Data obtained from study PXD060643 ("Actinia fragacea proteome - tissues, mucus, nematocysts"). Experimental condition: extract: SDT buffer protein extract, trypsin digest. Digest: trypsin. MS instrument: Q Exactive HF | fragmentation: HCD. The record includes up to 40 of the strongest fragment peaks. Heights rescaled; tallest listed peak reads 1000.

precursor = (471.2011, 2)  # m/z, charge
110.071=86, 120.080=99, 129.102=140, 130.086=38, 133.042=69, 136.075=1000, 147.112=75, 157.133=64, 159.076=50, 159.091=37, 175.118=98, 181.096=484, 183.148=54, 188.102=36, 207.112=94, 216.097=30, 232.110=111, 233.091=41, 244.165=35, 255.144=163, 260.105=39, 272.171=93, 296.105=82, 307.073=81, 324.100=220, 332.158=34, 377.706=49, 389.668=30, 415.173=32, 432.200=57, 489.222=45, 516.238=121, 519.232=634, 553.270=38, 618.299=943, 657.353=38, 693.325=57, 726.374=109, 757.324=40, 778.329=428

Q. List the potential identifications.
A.
1) YC[+57.0215]VSC[+57.0215]PR: very high

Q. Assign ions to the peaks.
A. imm(C(cam)) (133.042), imm(Y) (136.075), y1 (175.118), int(C[+57.0215]V-CO) (232.110), y2-NH3 (255.144), int(C[+57.0215]V) (260.105), y2 (272.171), a2 (296.105), b2 (324.100), y6++ (389.668), y3-NH3 (415.173), y3 (432.200), y4 (519.232), y5 (618.299), y6 (778.329)

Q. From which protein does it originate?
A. Sushi, von Willebrand factor type A, EGF and pentraxin domain-containing protein 1-like (LOC116291843, A0A6P8HQJ2, Actinia tenebrosa), residues 805 to 811.

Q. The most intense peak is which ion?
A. m/z 136.075 is imm(Y): the immonium ion of tyrosine.